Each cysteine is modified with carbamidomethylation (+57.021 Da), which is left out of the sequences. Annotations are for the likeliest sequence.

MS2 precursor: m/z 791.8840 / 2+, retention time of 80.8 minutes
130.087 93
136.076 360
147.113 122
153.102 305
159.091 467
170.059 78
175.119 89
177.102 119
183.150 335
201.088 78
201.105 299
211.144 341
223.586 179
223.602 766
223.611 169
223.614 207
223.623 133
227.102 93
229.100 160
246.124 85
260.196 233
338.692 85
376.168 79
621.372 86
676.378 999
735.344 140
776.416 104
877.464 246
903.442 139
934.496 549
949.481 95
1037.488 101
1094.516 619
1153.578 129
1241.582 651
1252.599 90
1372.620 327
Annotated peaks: [(1241.582, "y11"), (1094.516, "y10"), (211.144, "b2"), (183.150, "a2"), (1372.620, "y12"), (877.464, "y8"), (260.196, "y2"), (735.344, "y13++"), (147.113, "y1"), (776.416, "y7"), (1037.488, "y9"), (130.087, "y1-NH3"), (376.168, "int PMF")]
Suggested sequence: LPMFGCTDSSQVLK (prob. 99%)
Modifications: only the fixed ones
Elemental formula: C68H111N17O22S2
Intensity explained: 37%
Backbone bonds with an ion: 9 of 13
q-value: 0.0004
Protein match: Ribulose bisphosphate carboxylase small subunit, chloroplastic (RBCS, A0A151T097)
Position in protein: 127-140
Taxon: Cajanus cajan
Measured neutral mass: 1581.753 Da

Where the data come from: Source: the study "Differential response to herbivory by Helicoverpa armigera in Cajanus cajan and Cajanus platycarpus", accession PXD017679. The material is from Cajanus cajan. Experimental condition: material: leaf. The protease here was trypsin. Acquisition instrument: Q Exactive HF.